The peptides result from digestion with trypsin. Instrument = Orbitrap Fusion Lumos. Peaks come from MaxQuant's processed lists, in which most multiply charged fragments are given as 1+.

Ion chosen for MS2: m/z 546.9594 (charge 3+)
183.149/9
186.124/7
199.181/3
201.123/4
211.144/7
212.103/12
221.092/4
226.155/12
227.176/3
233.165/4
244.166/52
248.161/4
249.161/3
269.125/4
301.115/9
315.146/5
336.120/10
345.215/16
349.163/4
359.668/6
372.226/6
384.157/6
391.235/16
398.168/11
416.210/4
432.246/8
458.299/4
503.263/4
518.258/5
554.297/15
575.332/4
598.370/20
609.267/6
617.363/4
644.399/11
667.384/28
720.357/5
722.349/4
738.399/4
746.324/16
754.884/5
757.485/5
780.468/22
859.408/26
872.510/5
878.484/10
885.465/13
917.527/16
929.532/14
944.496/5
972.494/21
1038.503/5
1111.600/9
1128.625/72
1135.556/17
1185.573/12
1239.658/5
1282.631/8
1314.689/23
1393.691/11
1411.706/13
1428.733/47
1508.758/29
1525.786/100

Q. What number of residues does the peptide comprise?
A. Residue count: 14.

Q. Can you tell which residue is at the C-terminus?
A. K, that is, lysine.

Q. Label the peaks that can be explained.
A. 244.166 y2 +PK, 391.235 y3 +F, 554.297 y4 +Y, 667.384 y5 +I, 780.468 y6 +L, 917.527 y7 +H, 1128.625 y9 +PN, 1314.689 y11 +GE, 1428.733 y12 +N, 1525.786 y13 +P, 211.144 b2 +LP, 722.349 b7, 859.408 b8 +H, 972.494 b9 +L, 226.155 y2-H2O, 1111.600 y9-NH3, 1239.658 y10-H2O, 1411.706 y12-NH3, 1508.758 y13-NH3, 754.884 y13-NH3 2+, 183.149 a2, 944.496 a9, 199.181 internal LI-CO, 212.103 internal PN, 227.176 internal LI, 269.125 internal PNG, 301.115 internal NGE, 349.163 internal PNH, 398.168 internal PNGE, 575.332 internal PNHLI, 609.267 internal PNGEPN, 738.399 internal PNHLIY

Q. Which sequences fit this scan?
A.
  LPNGEPNHLIYFPK [99%]

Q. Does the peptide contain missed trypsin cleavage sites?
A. The peptide contains none.